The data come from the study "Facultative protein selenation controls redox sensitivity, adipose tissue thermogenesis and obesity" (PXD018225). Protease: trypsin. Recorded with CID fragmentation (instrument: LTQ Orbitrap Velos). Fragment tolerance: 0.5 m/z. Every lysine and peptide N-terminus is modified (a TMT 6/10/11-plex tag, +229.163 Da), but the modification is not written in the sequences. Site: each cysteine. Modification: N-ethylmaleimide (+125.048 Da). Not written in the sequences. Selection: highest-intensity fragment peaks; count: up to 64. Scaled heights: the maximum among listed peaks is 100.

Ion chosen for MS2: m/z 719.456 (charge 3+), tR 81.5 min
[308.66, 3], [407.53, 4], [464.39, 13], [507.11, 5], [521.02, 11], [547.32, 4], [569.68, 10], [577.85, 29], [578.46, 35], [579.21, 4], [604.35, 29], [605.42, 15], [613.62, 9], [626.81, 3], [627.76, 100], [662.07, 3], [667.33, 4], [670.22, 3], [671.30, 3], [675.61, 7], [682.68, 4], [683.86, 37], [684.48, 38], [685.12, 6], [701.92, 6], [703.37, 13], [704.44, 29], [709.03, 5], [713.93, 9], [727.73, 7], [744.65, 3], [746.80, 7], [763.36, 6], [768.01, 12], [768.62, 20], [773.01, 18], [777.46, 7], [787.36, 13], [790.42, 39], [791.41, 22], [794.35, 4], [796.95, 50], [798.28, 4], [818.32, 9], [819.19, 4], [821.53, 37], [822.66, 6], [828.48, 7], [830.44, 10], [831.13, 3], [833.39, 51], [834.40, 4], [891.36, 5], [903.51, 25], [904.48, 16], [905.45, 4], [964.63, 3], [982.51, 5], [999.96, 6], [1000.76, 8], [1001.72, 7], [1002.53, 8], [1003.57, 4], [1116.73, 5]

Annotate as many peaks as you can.
y2 +CK 604.35
y3 +V 703.37
y4 +S 790.42
y5 +L 903.51
y6 +V 1002.53
y7 +N 1116.73
b4^2 464.39
b5^2 +I 521.02
b6^2 +N 577.85
b7^2 +V 627.76
b8^2 +L 683.86
b9^2 +S 727.73
b10-H2O^2 768.01
y2 iso1 605.42
y4 iso1 791.41
y5 iso1 904.48
y6 iso1 1003.57

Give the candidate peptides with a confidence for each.
  KLININVLSVCK 0.99

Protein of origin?
Very-long-chain 3-oxoacyl-CoA reductase (Hsd17b12, O70503), residues 156 to 167.

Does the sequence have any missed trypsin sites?
1 missed, following K1.